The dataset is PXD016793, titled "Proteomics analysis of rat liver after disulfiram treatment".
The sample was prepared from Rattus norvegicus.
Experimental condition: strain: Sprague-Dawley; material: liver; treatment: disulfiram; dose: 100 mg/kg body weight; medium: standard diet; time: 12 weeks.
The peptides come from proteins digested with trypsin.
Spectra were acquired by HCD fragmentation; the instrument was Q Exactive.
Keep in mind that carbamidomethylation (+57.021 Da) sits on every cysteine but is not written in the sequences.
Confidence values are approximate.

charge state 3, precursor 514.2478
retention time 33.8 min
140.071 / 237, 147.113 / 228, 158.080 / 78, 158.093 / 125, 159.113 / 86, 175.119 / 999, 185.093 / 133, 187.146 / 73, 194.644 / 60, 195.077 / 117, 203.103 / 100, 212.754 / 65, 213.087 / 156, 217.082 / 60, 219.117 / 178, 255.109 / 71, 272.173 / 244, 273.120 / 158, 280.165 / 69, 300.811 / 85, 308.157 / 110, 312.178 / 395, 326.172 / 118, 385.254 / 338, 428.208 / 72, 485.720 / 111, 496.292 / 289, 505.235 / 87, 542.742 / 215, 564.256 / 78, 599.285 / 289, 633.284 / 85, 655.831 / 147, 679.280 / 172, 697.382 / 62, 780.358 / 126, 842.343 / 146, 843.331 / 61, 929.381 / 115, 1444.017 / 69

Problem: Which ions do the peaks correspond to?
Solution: y1-NH3 158.093, y1 175.119, a2 203.103, b2-H2O 213.087, y2 312.178, b3-H2O 326.172, y6(2+) 428.208, y7(2+) 485.720, y8(2+) 542.742, y9(2+) 599.285, y10(2+) 655.831

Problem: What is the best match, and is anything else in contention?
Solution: ETILNDREEEHR
P(correct): 0.99
Lower-ranked matches: none found
Probable co-eluting peptide: VSYDAASCR, 2+, precursor 514.73. Ions: y5 564.256, y6 679.280, y7 842.343, y8 929.381